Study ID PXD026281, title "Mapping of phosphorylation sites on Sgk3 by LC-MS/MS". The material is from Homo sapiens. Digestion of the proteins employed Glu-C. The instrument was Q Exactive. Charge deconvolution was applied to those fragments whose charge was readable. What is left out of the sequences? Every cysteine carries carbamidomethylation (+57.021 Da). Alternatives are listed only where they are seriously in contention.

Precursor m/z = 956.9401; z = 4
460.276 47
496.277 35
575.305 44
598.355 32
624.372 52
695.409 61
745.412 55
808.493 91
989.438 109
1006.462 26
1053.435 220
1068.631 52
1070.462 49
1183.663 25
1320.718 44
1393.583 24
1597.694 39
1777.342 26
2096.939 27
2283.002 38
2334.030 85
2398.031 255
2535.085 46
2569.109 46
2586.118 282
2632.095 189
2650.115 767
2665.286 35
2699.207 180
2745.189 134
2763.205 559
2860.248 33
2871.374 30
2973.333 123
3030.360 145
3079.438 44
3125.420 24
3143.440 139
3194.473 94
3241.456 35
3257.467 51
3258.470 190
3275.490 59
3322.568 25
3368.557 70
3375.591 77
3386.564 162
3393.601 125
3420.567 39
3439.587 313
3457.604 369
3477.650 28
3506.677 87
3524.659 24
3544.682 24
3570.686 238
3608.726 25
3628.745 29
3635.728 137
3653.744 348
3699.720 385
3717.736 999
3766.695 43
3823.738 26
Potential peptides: none found
Precursor neutral mass: 3823.731 Da